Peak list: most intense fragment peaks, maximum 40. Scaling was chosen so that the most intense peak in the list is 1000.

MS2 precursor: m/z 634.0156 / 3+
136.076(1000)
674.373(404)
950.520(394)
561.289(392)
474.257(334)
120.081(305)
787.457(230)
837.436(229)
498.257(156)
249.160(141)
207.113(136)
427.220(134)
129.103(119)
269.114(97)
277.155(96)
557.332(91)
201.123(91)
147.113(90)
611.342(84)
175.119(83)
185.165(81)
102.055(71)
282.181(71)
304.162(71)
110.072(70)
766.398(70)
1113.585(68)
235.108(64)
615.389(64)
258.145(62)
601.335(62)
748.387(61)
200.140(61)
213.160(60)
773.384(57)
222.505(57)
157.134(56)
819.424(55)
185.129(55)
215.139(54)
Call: EPIPSLEAIYLLSPTEK (confidence 99%)
Mods: none
Precursor error: +0.5 ppm
Share of listed intensity explained: 75%
Bonds covered: 8 of 16
Protein: Syntaxin-binding protein 2 (STXBP2, Q15833)
Location: 66-82
Order not fixed by the main ion series: E1-E7, P14-E16
Peak annotations: 102.06 is a1, 129.10 is y1-H2O, 136.08 is Imm-Y, 147.11 is y1, 157.13 is internal-AI-CO, 185.13 is internal-AI, 201.12 is internal-SL, 249.16 is internal-IY-CO, 258.15 is y2-H2O, 277.16 is internal-IY, 427.22 is internal-PSLE, 474.26 is y4, 498.26 is internal-PSLEA, 561.29 is y5, 611.34 is internal-PSLEAI, 674.37 is y6, 748.39 is b7-H2O, 766.40 is b7, 787.46 is y7, 819.42 is b8-H2O, 837.44 is b8, 950.52 is b9, 1113.59 is b10

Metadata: In terms of species, the sample is from Homo sapiens. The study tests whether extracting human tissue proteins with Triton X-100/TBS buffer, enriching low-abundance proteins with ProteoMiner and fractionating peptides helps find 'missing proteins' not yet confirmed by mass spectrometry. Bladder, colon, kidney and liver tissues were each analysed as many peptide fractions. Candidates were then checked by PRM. Sample conditions: material: kidney tissue; method: LC-MS/MS, Q Exactive HF. Protein cleavage by trypsin. Acquired with HCD fragmentation.